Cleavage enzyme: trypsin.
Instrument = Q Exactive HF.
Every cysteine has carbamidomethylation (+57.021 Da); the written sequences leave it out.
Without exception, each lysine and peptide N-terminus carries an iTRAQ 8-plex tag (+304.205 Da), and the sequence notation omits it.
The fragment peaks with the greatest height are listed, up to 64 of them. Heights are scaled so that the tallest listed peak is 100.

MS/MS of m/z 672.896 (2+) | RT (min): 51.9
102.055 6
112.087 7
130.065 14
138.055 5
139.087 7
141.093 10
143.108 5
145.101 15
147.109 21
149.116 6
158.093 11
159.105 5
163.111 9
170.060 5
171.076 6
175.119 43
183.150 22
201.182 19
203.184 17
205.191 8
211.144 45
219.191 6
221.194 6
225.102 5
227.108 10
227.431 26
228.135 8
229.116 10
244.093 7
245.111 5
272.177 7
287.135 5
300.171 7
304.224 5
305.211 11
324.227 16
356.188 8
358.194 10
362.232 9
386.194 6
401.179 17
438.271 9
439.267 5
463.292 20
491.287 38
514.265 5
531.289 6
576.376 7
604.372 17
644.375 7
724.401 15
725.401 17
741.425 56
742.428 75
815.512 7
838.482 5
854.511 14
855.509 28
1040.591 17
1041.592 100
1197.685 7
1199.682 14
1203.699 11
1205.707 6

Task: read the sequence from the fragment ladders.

The precursor ion at m/z 672.896 carries charge 2+, so its neutral mass is 1343.777 Da.

y series (read from the C-terminus; start 19.018, water plus a proton):
y1 175.119: +156.101 = R
y? 531.289: +356.170 = a gap that this step does not resolve
y? 644.375: +113.086 = L/I
y? 741.425: +97.050 = P
y? 854.511: +113.086 = L/I
Difference between MH+ and the last y ion: 490.27 = W with the terminal +304.21

b ladder, read from the N-terminal end, beginning with a proton (1.007):
b1 491.287: +490.280 = W with the terminal +304.21
b2 604.372: +113.085 = L/I

So far the sequence reads WLPL<gap 356.170>R, with masses in place of the unread parts. Mass does not tell L from I, so L stands for either.

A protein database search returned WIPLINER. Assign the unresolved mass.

INE weighs 356.170, for the gap of 356.170.
The peptide's calculated mass is 1343.787 Da.

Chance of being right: 99%
Peak labels: 175.119: y1, 531.289: y4, 644.375: y5, 741.425: y6, 854.511: y7, 491.287: b1, 604.372: b2, 158.093: y1-NH3, 287.135: y2-NH3, 401.179: y3-NH3, 514.265: y4-NH3, 724.401: y6-NH3, 463.292: a1, 576.376: a2, 324.227: internal IPL, 438.271: internal PLIN, 102.055: imm. E, 112.087: imm. R-NH3, 305.211: intact tag